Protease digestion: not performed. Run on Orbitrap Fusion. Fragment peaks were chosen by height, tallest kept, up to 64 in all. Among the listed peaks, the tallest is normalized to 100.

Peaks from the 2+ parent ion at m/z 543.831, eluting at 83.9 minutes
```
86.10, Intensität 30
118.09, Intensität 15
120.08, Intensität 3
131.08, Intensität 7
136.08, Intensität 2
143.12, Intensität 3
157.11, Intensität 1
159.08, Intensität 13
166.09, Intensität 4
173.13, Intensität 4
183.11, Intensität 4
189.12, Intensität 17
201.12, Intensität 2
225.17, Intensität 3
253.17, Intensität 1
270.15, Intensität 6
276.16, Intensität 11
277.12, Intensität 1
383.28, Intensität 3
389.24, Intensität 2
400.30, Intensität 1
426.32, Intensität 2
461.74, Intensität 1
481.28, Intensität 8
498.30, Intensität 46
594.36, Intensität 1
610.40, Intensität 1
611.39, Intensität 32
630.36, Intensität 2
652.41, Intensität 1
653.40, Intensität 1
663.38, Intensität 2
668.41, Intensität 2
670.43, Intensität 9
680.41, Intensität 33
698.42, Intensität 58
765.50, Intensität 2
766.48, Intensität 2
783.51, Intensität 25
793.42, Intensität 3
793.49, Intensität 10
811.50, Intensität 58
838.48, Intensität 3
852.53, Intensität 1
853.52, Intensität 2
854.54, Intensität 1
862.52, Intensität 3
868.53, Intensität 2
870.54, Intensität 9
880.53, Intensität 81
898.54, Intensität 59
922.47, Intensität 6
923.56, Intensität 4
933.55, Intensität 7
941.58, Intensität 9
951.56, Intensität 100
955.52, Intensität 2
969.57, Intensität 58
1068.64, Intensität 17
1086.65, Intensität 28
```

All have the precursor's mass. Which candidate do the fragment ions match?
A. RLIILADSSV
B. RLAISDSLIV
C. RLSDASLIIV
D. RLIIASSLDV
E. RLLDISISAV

Option E, RLLDISISAV. Matches among the b and y ions: 3 for A, 2 for B, 2 for C, 4 for D and 11 for E.

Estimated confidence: confident
What each peak is:
y1	118.09
y2	189.12
y3	276.16
y4	389.24
b3	383.28
b4	498.30
b5	611.39
b6	698.42
b7	811.50
b8	898.54
b9	969.57
b2-NH3	253.17
b4-NH3	481.28
b5-NH3	594.36
b6-H2O	680.41
b7-H2O	793.49
b8-H2O	880.53
b9-H2O	951.56
a6	670.43
a7	783.51
a8	870.54
a9	941.58
parent	1086.65
internal-SA-CO	131.08
internal-SA	159.08
internal-IS-CO	173.13
internal-IS-H2O	183.11
internal-IS	201.12
L/I immonium	86.10